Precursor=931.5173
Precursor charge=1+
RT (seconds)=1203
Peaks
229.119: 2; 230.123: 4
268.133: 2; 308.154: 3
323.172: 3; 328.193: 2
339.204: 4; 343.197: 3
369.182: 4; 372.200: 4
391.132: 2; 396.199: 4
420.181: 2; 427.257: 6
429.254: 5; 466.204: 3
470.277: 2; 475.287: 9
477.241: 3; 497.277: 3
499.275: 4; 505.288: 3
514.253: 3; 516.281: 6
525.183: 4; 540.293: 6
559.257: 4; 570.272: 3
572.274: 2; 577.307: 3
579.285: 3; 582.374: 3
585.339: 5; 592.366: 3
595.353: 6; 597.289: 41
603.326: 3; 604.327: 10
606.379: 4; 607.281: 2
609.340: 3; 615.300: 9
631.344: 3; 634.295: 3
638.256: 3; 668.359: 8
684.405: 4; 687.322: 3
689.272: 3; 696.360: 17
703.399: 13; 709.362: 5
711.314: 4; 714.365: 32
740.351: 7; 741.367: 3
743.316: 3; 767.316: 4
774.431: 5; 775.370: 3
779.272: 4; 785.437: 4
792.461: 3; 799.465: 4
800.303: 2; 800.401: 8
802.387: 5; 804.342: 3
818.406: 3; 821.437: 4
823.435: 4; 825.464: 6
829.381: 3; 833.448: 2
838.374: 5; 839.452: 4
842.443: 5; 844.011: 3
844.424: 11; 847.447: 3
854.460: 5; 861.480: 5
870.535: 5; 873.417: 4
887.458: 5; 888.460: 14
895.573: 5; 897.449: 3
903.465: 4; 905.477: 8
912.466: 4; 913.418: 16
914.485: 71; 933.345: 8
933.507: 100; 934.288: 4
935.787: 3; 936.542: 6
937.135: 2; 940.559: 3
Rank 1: VEVEGTVKA, probability 0.99
Mods: none | Error: +8.4 ppm | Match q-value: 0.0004 | Organism: Homo sapiens | Neutral mass: 930.510 Da | Order not shown by the fragments: V1-E2, K8-A9
Explained peaks: 229.119: b(2), 328.193: b(3), 475.287: y(5), 514.253: b(5), 597.289: b(6)-H2O, 604.327: y(6), 615.300: b(6), 696.360: b(7)-H2O, 703.399: y(7), 714.365: b(7), 914.485: precursor-NH3

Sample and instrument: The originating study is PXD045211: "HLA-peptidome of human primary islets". Sample origin: Homo sapiens. Sample conditions: material: pancreatic islets; clinical group: non-diabetic donor; treatment: none (untreated); extract: HLA class I-bound peptides (W6/32 immunoprecipitation). These are peptides measured without any protease digest. Instrument: timsTOF SCP.